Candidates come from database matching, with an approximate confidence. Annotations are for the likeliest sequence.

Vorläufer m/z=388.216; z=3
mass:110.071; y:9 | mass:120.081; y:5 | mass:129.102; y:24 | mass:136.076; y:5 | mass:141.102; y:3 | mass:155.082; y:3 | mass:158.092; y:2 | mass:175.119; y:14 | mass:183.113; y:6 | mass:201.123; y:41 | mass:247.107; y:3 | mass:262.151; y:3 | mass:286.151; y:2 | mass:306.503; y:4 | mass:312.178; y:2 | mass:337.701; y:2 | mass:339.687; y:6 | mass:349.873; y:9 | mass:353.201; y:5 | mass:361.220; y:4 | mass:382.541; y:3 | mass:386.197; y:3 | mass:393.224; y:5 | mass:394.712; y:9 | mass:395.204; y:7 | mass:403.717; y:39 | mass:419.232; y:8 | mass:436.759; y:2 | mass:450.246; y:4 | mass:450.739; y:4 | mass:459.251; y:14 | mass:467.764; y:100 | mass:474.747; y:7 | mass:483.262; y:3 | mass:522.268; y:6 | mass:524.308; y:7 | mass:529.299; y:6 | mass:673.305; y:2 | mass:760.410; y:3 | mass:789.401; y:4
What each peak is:
imm. F	120.081
y1-NH3	158.092
y1	175.119
a2	201.123
internal RE	286.151
y7^3	312.178
y5^2	339.687
y8^3	349.873
precursor-NH3^3	382.541
y3	393.224
y6-H2O^2	394.712
y6-NH3^2	395.204
y6^2	403.717
y7^2	467.764
y4	522.268
y8^2	524.308
y6-NH3	789.401
Ranking:
  DLKQREFAR, probability 99%
Formula: C50H83N17O15; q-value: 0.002; Species: Homo sapiens

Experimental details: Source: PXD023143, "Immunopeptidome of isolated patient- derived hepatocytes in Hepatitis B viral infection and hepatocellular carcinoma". The sample was sourced from Homo sapiens. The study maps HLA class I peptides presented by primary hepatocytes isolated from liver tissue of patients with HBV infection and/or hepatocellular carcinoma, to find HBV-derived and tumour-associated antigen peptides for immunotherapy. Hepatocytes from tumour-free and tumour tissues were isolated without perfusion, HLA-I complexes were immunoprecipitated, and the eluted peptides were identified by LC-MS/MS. Experimental condition: extract: HLA-I bound peptides (immunoprecipitation). The samples were not digested with a protease. Note that the data were acquired on Orbitrap Fusion Lumos with HCD fragmentation.